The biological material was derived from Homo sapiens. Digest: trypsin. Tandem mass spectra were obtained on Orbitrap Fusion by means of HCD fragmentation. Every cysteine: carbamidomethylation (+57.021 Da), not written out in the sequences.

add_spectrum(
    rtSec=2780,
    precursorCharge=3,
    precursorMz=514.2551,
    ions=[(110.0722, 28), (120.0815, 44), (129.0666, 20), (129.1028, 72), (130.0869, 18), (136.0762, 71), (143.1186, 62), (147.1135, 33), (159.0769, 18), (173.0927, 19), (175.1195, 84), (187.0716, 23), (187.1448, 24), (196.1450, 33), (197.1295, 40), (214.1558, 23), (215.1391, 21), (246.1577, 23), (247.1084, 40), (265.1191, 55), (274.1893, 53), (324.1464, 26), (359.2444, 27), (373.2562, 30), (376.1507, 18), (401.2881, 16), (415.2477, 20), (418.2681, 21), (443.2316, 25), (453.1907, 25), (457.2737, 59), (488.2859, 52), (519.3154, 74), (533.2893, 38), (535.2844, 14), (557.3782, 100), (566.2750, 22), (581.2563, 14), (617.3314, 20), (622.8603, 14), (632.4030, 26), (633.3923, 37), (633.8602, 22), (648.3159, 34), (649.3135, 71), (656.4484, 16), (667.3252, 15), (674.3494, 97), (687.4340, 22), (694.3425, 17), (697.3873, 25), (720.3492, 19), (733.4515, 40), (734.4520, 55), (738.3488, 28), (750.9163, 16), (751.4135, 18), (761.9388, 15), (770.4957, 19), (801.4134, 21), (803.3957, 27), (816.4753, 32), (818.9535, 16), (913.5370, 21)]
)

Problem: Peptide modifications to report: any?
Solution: No, nothing to report.

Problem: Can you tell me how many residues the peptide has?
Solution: The peptide has 13 residues.

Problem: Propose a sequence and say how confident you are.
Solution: HWELTAEGEEIAR
How sure: 99%

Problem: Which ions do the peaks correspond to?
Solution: 110.0722: imm. H; 175.1195: y1+; 246.1577: y2+; 324.1464: b2+; 359.2444: y3+; 453.1907: b3+; 488.2859: y4+; 566.2750: b4+; 617.3314: y5+; 649.3135: b5-H2O+; 667.3252: b5+; 674.3494: y6+; 720.3492: b6-H2O+; 803.3957: y7+
Likely co-fragmented peptide: EYTLTSALK, charge 2, m/z 513.28; its peaks: 147.1135: y1+; 418.2681: y4+; 519.3154: y5+; 632.4030: y6+; 733.4515: y7+